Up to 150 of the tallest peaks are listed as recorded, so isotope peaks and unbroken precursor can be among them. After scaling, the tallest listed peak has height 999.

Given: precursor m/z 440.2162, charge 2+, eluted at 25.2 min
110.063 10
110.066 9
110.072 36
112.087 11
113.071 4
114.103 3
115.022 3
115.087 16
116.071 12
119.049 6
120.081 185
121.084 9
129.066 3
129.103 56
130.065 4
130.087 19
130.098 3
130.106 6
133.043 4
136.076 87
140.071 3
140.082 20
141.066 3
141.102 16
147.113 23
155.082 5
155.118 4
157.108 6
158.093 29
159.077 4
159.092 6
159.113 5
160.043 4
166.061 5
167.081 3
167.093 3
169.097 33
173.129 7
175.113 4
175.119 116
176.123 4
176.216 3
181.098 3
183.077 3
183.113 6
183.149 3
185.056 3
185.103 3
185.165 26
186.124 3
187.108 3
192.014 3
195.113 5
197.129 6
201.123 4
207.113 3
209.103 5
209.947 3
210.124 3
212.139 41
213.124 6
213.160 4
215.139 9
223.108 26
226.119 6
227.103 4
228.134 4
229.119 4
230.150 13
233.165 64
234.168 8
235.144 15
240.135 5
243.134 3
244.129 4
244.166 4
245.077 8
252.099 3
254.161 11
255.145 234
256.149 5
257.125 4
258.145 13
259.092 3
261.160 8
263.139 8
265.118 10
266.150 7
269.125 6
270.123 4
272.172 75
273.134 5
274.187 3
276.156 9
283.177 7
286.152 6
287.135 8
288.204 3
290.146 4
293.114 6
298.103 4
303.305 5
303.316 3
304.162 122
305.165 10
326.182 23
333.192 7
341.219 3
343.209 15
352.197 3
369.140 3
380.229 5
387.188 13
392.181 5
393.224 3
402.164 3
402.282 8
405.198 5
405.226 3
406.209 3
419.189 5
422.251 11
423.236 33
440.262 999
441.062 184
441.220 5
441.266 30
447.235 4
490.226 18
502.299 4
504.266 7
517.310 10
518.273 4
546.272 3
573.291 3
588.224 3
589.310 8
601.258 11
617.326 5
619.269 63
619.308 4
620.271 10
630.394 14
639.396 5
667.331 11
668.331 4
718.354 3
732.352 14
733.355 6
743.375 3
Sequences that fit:
1. FLEADER (99%)
Elemental formula: C38H58N10O14 | Theoretical neutral mass: 878.4134 Da | Bonds covered: 6 of 6 | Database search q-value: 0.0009 | Neutral mass: 878.418 Da
Fragment annotation: imm. R-17 112.09; imm. F 120.08; imm. F iso1 121.08; y1-18 157.11; y1-17 158.09; y1 175.12; y1 iso1 176.12; a2 233.17; a2 iso1 234.17; b2 261.16; y2-18 286.15; y2-17 287.14; y2 304.16; y2 iso1 305.17; y3-17 402.16; y3 419.19; y4 490.23; y5-18 601.26; y5 619.27; y5 iso1 620.27; y6 732.35; y6 iso1 733.36
Probably co-isolated: YEAANWK/2 at m/z 441.21, with y1 147.11; b2 293.11; y2 333.19; y3 447.24; y4 518.27; y5 589.31; y6 718.35

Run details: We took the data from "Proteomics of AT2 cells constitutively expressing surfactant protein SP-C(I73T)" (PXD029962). Species sampled: Mus musculus. AT2 cells isolated, proteins extracted by MPLEx, reduced, alkylated, trypsin digested, C18 desalted; nanoLC (70 cm C18) on Q Exactive HF-X, data-dependent HCD, label-free. Sample details: strain: C57BL/6J; material: isolated lung alveolar type 2 cells; genotype: Sftpc I73T knock-in (I73T/CreERT). The digesting enzyme was trypsin. The fragmentation method was HCD.